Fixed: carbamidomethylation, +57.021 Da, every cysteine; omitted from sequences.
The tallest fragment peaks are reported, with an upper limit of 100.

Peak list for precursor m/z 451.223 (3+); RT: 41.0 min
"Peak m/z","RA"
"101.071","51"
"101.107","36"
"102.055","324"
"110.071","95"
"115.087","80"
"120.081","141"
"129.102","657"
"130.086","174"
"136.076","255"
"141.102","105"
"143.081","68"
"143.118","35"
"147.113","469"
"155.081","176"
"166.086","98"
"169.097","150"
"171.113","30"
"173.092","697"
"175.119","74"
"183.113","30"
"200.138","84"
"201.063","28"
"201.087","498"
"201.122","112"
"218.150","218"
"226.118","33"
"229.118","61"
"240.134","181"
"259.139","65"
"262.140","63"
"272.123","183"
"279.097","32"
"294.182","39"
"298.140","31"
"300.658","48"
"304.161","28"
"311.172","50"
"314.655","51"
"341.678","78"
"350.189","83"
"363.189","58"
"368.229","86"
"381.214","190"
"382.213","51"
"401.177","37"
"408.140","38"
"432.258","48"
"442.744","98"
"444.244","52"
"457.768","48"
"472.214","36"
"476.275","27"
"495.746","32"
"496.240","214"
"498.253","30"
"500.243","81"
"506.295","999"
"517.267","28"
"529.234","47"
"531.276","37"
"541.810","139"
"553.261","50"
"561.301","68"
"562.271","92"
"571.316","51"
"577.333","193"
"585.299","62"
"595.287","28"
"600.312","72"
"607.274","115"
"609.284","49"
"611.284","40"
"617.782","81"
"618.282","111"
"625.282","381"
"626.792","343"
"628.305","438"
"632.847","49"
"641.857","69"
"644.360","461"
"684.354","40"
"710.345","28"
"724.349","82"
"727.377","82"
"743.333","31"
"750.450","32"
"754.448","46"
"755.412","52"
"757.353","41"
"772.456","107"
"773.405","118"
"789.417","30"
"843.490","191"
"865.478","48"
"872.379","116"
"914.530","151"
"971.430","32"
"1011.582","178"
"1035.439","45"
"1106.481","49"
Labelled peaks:
y1 +K: 147.11
y2 +A: 218.15
y3 +Y: 381.21
y4 +D: 496.24
y5 +E: 625.28
y6 +V: 724.35
y9(2+) +RDQ: 562.27
y10(2+) +E: 626.79
b2 +VE: 229.12
b4 +RD: 500.24
b5 +Q: 628.31
b5(2+): 314.66
b6 +V: 727.38
y1-H2O: 129.10
y1-NH3: 130.09
y2-H2O: 200.14
y5-H2O: 607.27
y9-H2O(2+): 553.26
y10-H2O(2+): 617.78
y10-NH3(2+): 618.28
b5-NH3: 611.28
b6-NH3: 710.35
a2: 201.12
a5: 600.31
internal ERD: 401.18
internal EDY: 408.14
internal ERDQ: 529.23
imm(Q): 101.07
imm(K): 101.11
imm(E): 102.06
imm(Y): 136.08
Sequence: VERDQVEDYAK
Probability: 99%
Mods: none
Formula: C57H90N16O22
Monoisotopic mass: 1350.6416 Da
Intensity explained: 41%
Observed mass: 1350.647 Da
Residues the ladder does not order: R3-D4
Likely interfering peptide: AEAAPAAKPALTDK, 3+, precursor 451.92. Ions: b2 201.09, y2 262.14, b3 272.12, y3 363.19, y4 476.28, y6 644.36, y7 772.46, y8 843.49, y9 914.53, y10 1011.58

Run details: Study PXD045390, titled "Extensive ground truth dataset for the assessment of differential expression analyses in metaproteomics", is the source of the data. The protease here was trypsin. Run on Orbitrap Exploris 480, fragmented with HCD.